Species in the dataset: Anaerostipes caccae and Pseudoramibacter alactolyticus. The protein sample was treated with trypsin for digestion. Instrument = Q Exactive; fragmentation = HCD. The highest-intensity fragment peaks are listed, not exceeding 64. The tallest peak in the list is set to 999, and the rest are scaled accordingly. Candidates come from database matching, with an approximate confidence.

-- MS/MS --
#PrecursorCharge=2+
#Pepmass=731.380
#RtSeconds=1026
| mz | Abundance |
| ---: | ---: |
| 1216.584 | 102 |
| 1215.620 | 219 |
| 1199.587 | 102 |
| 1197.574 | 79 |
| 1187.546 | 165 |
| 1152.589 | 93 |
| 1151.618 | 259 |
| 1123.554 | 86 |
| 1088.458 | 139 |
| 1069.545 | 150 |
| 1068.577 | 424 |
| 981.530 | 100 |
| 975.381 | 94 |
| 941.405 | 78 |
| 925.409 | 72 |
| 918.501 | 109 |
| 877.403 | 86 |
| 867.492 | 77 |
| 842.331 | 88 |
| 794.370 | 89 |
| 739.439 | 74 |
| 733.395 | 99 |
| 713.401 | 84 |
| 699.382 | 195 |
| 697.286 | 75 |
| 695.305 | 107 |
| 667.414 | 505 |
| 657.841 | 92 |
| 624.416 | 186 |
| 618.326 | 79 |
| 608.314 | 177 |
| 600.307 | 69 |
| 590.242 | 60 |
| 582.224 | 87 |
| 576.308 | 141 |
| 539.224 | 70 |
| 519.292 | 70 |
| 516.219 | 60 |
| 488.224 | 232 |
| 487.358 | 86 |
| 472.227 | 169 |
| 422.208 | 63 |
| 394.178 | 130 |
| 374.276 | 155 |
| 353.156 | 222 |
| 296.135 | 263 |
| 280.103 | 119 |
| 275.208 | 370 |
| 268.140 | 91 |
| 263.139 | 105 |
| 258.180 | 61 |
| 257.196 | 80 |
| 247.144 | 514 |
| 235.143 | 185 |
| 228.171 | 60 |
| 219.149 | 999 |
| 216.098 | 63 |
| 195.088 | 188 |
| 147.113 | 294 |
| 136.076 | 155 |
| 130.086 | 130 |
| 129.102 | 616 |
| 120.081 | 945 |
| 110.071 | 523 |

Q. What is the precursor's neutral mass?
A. The m/z less the proton mass (1.00728), all multiplied by 2, is 1460.745 Da.

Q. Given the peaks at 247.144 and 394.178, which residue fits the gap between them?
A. A gap of 147.034 fits methionine (M) with oxidation, residue mass 147.035.

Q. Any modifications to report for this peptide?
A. Yes, modified as follows: oxidation on M3.

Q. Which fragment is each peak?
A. 147.113 = y1 +K; 275.208 = y2 +K; 374.276 = y3 +V; 487.358 = y4 +L; 624.416 = y5 +H; 739.439 = y6 +D; 867.492 = y7 +Q; 981.530 = y8 +N; 1068.577 = y9 +S; 1215.620 = y10 +M[+15.9949]; 608.314 = y10++; 657.841 = y11++ +V; 247.144 = b2 +FV; 394.178 = b3 +M[+15.9949]; 975.381 = b8; 1187.546 = b10 +LV; 129.102 = y1-H2O; 130.086 = y1-NH3; 257.196 = y2-H2O; 258.180 = y2-NH3; 1151.618 = y10-CH4SO; 576.308 = y10-CH4SO++; 1123.554 = b10-CH4SO; 219.149 = a2; 699.382 = prec-CH4SO++; 228.171 = int. VK; 110.071 = H immonium; 120.081 = F immonium

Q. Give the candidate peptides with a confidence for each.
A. {"FVM[+15.9949]SNQDHLVKK": 0.99}

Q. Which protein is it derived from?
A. Pyruvate:ferredoxin oxidoreductase (nifJ, E6MEU9, Pseudoramibacter alactolyticus), residues 954 to 965.

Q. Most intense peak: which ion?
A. The annotation at m/z 219.149 is a2, which stands for the first 2 residues (FV), charge 1+, minus CO.

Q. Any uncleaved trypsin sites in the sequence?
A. Missed after K11; count 1.